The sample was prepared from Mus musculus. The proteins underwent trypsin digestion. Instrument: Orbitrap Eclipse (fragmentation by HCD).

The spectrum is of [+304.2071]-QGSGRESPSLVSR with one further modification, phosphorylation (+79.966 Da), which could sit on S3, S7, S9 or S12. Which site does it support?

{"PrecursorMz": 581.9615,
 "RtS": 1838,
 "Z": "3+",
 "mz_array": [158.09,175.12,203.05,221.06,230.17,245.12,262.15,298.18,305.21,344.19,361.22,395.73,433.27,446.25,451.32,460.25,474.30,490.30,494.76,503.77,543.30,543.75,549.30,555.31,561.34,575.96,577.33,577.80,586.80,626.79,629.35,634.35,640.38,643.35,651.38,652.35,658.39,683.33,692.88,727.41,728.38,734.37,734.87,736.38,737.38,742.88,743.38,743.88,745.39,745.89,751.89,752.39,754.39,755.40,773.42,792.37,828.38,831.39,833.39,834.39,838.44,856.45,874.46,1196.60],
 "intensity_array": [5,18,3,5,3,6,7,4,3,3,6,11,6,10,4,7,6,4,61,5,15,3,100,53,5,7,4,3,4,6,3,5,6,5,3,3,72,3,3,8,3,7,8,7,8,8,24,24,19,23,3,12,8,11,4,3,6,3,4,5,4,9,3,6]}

The peptide is [+304.2071]-QGSGRES[+79.9663]PSLVSR; the site is S7. Modification at S7 explains b7²⁺ at 543.75, y5 at 561.34 and y6 at 658.39; modification at S9 does not. ion(s): b5²⁺ at 395.73, b6²⁺ at 460.25 and b4 at 634.35 | fits: S7 | does not fit: S3. For y2 at 262.15, y3 at 361.22 and y6 at 658.39, S7 gives a match and placement on S12 gives none.

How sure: 99%
Marked peaks: 158.09 y1-NH3, 175.12 y1, 245.12 y2-NH3, 262.15 y2, 298.18 PSL internal, 305.21 intact tag, 344.19 y3-NH3, 361.22 y3, 395.73 b5²⁺, 433.27 b1, 460.25 b6²⁺, 474.30 y4, 490.30 b2, 494.76 b7-H3PO4²⁺, 543.75 b7²⁺, 549.30 parent-H3PO4³⁺, 561.34 y5, 575.96 parent-H2O³⁺, 577.33 b3, 586.80 b9-H3PO4²⁺, 626.79 b9-H2O²⁺, 634.35 b4, 640.38 y6-H2O, 643.35 b10-H3PO4²⁺, 658.39 y6, 683.33 b10-H2O²⁺, 692.88 b11-H3PO4²⁺, 727.41 y7-H3PO4, 773.42 b5-NH3, 856.45 y8-H3PO4